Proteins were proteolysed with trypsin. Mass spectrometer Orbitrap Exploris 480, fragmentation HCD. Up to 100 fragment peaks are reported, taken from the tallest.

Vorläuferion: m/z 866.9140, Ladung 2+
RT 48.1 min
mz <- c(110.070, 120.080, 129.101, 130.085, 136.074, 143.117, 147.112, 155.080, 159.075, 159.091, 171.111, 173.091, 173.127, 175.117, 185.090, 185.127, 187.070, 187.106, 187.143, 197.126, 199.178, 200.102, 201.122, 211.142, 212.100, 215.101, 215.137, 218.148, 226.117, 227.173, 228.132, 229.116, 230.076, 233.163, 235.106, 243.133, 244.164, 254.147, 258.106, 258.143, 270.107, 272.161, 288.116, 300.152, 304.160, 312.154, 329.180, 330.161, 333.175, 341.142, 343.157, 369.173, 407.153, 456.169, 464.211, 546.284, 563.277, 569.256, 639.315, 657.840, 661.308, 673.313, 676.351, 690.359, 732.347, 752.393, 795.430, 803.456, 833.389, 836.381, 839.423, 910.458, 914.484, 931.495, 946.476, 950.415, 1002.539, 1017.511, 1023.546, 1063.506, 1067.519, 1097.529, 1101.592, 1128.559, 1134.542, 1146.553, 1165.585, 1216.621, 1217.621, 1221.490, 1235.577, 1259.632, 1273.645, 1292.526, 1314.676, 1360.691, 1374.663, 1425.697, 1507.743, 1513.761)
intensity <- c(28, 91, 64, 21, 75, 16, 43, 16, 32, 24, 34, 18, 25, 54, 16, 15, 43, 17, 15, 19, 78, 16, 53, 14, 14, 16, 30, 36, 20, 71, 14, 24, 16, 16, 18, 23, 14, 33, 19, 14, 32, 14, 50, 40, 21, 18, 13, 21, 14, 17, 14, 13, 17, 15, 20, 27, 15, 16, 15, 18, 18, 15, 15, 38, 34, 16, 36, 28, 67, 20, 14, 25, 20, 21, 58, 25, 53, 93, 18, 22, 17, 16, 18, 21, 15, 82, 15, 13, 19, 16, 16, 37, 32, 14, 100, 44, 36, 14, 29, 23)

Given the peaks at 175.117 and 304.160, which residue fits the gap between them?
Measured gap 129.043 versus residue mass 129.043: a match to glutamate (E).

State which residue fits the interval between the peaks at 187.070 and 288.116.
The spacing of 101.046 matches threonine (T), whose residue mass is 101.048.

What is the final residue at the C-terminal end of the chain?
Arginine, R.

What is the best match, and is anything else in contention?
GETADLEALTADLEER
Probability correct: 99%

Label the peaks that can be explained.
a2 159.075, y1 175.117, b2 187.070, b3-H2O 270.107, b3 288.116, internal ADL 300.152, y2 304.160, b4-H2O 341.142, b5-H2O 456.169, y4 546.284, b6-H2O 569.256, y5 661.308, y6 732.347, y7 833.389, y8 946.476, y9 1017.511, y10 1146.553, y11 1259.632, y12 1374.663
Further peaks fit a co-eluting peptide: ASLGELTDTTVAQPGHIAYIVMDAK/3 at m/z 867.78, with y1 147.112, y2 218.148, b3 272.161, b4 329.180, y3 333.175, y4 464.211, y5 563.277, y7 839.423, y8 910.458, y9 1023.546, y11 1217.621, y12 1314.676, y14 1513.761